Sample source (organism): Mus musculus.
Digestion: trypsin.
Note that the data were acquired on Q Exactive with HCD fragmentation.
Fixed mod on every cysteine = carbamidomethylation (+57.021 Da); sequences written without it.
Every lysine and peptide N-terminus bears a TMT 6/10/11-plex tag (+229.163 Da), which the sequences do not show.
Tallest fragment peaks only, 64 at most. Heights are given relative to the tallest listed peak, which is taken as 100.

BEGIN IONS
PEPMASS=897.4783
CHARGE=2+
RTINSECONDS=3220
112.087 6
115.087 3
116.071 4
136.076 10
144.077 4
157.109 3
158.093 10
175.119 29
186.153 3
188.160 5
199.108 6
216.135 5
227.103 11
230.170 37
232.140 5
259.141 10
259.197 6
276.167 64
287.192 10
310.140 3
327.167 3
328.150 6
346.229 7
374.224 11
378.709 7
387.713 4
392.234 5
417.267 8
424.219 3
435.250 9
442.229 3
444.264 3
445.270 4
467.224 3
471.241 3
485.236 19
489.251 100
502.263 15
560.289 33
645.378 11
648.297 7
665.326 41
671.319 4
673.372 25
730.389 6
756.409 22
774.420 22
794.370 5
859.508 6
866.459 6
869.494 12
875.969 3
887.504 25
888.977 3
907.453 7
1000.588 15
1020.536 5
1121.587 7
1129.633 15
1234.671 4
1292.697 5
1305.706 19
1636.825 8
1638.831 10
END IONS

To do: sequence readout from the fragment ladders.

The uncharged mass of the precursor at m/z 897.4783 (2+) is 1792.942 Da.

Starting from water plus a proton (19.018), the y series reads from the C-terminus:
y1 175.119: +156.101 = R
y2 276.167: +101.048 = T
y4 502.263: +226.096 = a gap consistent with E + P
y5 665.326: +163.063 = Y
y6 794.370: +129.044 = E
y7 907.453: +113.083 = L/I
y8 1020.536: +113.083 = L/I
y9 1121.587: +101.051 = T
y10 1234.671: +113.084 = L/I
y11 1305.706: +71.035 = A
Subtract the last y ion from the whole peptide (MH+): 488.24 = a gap consistent with C(+57.02) + V, or M + Q, after taking off the terminal +229.16

b series from the N-terminal end, starting value H+ (1.007):
b1 287.192: +286.185 = G with the terminal +229.16
b2 374.224: +87.032 = S
b3 489.251: +115.027 = D
b4 560.289: +71.038 = A
b5 673.372: +113.083 = L/I
b6 774.420: +101.048 = T
b7 887.504: +113.084 = L/I
b8 1000.588: +113.084 = L/I
b9 1129.633: +129.045 = E
b10 1292.697: +163.064 = Y

Together the steps give GSDALTLLEY<226.096>TR, with each open stretch written as its mass. L = Leu or Ile.

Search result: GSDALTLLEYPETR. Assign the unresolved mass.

- PE: calculated 226.095, observed 226.096
Its calculated mass is 1792.941 Da, and the precursor gives 1792.942.

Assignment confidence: 0.99
Peaks accounted for:
mz,ion
175.119,y1
276.167,y2
502.263,y4
665.326,y5
794.370,y6
907.453,y7
1020.536,y8
1121.587,y9
1234.671,y10
1305.706,y11
287.192,b1
374.224,b2
489.251,b3
560.289,b4
673.372,b5
774.420,b6
887.504,b7
1000.588,b8
1129.633,b9
1292.697,b10
157.109,y1-H2O
158.093,y1-NH3
259.141,y2-NH3
485.236,y4-NH3
648.297,y5-NH3
471.241,b3-H2O
756.409,b6-H2O
869.494,b7-H2O
259.197,a1
346.229,a2
645.378,a5
859.508,a7
199.108,int. PE-CO
227.103,int. PE
310.140,int. PET-H2O
328.150,int. PET
112.087,imm R-NH3
136.076,imm Y
230.170,cleaved tag